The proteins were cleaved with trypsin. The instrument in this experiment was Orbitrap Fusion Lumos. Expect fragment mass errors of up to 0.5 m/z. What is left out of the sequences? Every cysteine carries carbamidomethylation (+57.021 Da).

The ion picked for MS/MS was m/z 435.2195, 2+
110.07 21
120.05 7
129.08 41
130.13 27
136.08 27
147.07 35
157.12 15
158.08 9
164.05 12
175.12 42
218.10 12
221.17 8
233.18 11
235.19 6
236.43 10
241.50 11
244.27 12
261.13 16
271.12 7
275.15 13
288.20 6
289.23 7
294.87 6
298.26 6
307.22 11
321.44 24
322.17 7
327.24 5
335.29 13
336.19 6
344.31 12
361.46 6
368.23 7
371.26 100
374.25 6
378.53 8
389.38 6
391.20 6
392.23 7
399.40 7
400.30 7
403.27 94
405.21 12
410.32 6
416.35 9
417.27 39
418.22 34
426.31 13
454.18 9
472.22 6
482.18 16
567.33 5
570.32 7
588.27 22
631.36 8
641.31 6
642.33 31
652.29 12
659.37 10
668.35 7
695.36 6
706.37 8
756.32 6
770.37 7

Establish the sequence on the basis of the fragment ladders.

The precursor appears at m/z 435.2195 with charge 2+; its neutral mass is 868.424 Da.

y series, reading in from the C-terminus, initial value water plus a proton (19.018):
y1 147.07: +128.05 = K/Q
y2 218.10: +71.03 = A
y3 275.15: +57.05 = G
y 706.37: +431.22 = residues not identified by this step
Step from the last y ion to MH+: 163.06 = a mass that would fit Y

b ladder, starting at 1.007 for a proton, read from the N-terminus:
b1 164.05: +163.04 = a mass that would fit Y
b2 221.17: +57.12 = G
b4 482.18: +261.01 = a gap that could be C(+57.02) + T, or F + N, or M(+15.99) + N
b6 652.29: +170.11 = a gap that could be A + V, or G + L/I
Spacing between the final b ion and MH+ minus water: 199.13 = a gap that could be A + K/Q

b 482.18 plus y 275.15 differs from the neutral mass plus two protons by 113.11 = L/I

Together the steps give <gap 163.04>G<gap 261.01>LGA(K/Q), with each open stretch written as its mass. L is written for L/I.

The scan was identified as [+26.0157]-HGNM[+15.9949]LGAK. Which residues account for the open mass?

163.04 Da is [+26.0157]-H, whose residues add up to 163.075.
261.01 Da is NM[+15.9949], whose residues add up to 261.078.
Calculated mass 868.423 Da; observed 868.424 Da.

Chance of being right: 85%
Peak assignments: 110.07 is Imm-H | 129.08 is y1-H2O | 136.08 is a1 | 147.07 is y1 | 164.05 is b1 | 218.10 is y2 | 221.17 is b2 | 275.15 is y3 | 307.22 is a3 | 371.26 is y4-NH3 | 426.31 is parent-H2O(2+) | 454.18 is a4 | 482.18 is b4 | 652.29 is b6 | 695.36 is a7 | 706.37 is y7